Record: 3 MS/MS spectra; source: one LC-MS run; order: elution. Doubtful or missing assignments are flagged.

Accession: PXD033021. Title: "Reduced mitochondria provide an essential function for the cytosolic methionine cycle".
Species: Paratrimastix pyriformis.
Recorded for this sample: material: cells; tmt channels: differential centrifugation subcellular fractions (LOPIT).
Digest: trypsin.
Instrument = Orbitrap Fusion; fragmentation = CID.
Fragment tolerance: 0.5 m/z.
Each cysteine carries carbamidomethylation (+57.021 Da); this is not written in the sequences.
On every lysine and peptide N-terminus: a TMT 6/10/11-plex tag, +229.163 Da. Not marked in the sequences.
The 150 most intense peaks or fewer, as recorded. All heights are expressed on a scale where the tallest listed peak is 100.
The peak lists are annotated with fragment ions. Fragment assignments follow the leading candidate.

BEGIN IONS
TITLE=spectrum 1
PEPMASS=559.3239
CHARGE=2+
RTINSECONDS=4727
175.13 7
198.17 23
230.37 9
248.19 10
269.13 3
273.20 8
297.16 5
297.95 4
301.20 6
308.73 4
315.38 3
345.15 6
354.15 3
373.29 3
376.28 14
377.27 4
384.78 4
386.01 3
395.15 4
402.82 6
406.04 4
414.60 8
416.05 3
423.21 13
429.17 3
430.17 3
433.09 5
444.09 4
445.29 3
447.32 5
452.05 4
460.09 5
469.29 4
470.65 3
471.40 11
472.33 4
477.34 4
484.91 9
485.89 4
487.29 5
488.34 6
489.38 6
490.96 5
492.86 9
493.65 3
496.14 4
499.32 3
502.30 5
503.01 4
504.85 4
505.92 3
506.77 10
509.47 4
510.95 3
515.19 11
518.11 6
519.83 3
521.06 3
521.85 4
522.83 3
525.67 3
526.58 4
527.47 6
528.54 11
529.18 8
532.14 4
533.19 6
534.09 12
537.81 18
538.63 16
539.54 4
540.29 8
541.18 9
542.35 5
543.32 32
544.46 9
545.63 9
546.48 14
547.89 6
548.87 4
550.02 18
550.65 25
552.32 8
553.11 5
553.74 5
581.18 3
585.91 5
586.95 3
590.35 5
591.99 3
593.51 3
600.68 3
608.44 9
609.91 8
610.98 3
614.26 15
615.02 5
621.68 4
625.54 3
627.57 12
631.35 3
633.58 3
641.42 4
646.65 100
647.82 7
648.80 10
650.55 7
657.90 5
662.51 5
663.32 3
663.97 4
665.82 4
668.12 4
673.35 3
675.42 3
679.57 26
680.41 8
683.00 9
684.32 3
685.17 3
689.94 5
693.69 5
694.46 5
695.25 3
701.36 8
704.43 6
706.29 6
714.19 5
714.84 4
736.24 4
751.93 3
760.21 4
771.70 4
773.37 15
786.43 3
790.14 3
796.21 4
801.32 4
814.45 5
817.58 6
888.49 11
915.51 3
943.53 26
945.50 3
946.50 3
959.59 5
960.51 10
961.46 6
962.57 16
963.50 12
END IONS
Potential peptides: none found

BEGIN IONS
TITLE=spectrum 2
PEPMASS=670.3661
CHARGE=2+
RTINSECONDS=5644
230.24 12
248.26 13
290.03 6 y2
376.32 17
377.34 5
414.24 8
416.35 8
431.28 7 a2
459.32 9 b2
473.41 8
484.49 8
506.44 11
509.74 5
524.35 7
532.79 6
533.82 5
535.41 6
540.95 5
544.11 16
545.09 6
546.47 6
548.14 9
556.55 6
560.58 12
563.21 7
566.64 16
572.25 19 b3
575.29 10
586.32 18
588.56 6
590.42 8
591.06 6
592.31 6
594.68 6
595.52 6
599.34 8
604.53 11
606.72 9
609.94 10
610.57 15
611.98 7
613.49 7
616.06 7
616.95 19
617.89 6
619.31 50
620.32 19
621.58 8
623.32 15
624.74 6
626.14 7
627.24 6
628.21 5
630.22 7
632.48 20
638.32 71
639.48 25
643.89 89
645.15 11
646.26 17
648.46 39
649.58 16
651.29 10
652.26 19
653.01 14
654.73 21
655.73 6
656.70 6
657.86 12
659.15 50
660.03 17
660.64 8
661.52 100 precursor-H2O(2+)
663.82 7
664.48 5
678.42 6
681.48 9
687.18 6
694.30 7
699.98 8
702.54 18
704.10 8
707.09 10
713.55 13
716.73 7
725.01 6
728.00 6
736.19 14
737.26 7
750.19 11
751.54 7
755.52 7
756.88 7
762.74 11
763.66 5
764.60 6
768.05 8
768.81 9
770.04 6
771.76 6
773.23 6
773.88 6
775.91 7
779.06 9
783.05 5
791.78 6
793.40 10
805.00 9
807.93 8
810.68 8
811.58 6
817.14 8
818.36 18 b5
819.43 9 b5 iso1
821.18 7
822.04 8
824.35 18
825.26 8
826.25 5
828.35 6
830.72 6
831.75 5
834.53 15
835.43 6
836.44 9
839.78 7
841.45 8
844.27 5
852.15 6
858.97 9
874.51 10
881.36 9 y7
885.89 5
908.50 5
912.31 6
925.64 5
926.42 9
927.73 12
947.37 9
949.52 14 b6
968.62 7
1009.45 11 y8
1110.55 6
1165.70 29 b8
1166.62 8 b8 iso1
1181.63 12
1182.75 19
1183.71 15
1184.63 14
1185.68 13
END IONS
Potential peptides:
- TQIVFMTDR, probability 70%
- none of these, probability 30%

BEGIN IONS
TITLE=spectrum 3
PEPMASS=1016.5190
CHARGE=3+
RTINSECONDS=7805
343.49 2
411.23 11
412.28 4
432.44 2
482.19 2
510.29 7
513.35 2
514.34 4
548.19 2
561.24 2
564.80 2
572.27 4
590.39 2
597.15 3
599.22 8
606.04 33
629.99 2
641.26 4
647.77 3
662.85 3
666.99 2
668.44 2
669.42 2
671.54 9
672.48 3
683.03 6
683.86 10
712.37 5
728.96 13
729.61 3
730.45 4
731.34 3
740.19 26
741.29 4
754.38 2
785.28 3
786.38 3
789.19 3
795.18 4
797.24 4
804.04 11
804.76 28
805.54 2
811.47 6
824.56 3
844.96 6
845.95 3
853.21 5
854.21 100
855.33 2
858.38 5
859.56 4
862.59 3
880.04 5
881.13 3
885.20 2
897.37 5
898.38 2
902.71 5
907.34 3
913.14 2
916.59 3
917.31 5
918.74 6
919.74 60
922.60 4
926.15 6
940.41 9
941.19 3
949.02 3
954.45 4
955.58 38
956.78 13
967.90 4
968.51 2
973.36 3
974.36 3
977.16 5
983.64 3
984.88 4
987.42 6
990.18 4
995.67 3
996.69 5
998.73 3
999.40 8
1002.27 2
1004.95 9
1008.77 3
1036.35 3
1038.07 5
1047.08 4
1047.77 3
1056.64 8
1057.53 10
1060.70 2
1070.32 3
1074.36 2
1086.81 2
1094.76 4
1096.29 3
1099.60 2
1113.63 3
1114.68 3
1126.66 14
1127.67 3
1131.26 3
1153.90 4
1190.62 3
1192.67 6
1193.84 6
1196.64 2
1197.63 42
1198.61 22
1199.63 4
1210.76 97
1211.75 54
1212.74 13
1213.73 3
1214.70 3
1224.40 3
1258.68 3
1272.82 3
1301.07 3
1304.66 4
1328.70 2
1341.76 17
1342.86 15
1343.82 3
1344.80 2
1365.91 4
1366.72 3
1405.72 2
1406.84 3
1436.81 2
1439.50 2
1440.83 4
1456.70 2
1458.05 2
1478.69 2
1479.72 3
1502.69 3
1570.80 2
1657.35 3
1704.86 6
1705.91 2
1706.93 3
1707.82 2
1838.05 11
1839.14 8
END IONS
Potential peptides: no reliable match